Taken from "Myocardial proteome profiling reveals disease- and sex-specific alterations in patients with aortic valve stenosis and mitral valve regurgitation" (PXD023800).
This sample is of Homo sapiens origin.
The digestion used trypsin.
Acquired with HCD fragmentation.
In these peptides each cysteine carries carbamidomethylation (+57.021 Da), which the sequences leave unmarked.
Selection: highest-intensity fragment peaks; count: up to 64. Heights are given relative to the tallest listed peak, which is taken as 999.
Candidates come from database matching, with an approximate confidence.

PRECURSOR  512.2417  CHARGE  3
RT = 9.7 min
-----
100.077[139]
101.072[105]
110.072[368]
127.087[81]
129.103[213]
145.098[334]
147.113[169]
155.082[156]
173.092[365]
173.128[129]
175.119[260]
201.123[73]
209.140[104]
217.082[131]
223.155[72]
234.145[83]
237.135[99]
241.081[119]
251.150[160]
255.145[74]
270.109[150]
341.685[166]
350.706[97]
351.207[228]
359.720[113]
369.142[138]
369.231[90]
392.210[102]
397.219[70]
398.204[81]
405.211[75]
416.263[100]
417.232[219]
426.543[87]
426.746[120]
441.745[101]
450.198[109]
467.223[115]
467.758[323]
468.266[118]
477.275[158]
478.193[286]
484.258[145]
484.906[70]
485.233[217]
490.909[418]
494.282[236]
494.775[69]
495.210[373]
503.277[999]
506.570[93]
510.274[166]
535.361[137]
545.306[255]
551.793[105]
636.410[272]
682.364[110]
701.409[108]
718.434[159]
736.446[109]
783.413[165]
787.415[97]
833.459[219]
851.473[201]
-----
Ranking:
- (-17.03)-QEQM(+15.99)HVTHEQIR - almost certain
Modifications: cyclisation to pyroglutamate on the N-terminus and oxidation on M4; Elemental formula: C63H99N21O22S; Monoisotopic mass: 1533.6994 Da; Mass error: +2.5 ppm; Matched intensity: 24%; Source protein: Titin (TTN, Q8WZ42); Taxon: Homo sapiens; Order not fixed by the main ion series: Q1-E2, Q10-I11
Marked peaks: 175.119 y1, 416.263 y3, 545.306 y4, 682.364 y5, 341.685 y5²⁺, 783.413 y6, 392.210 y6²⁺, 441.745 y7²⁺, 510.274 y8²⁺, 241.081 b2, 369.142 b3, 490.909 p-CH4SO³⁺, 506.570 p-NH3³⁺, 101.072 immonium Q, 110.072 immonium H